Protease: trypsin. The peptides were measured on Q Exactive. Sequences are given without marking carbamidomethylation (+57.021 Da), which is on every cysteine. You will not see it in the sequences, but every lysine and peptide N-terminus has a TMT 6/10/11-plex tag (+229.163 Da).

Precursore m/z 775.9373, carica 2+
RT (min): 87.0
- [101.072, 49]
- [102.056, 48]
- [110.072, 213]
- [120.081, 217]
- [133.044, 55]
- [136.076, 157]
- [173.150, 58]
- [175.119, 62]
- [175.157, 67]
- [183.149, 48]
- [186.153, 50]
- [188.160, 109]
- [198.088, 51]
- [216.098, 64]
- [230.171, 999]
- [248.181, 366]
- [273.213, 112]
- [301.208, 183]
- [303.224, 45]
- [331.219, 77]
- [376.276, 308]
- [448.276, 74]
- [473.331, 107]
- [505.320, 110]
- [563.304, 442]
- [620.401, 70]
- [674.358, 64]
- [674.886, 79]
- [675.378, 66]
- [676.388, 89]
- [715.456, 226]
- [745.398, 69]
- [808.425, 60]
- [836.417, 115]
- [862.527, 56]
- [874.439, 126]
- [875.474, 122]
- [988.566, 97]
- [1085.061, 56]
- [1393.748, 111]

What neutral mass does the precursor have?
A neutral mass of 1549.860 Da follows from (m/z − 1.00728) × 2.

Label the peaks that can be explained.
376.276 y1
505.320 y2
715.456 y4
988.566 y6
301.208 b1
448.276 b2
563.304 b3
676.388 b4
836.417 b5
273.213 a1
808.425 a5
102.056 Imm-E
120.081 Imm-F
133.044 Imm-C(cam)
230.171 cleaved tag

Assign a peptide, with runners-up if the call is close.
1. AFDICPLEK (99%)

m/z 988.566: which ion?
The peak at m/z 988.566 belongs to y6, i.e. the last 6 residues (ICPLEK), charge 1+.

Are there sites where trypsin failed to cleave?
The peptide contains none.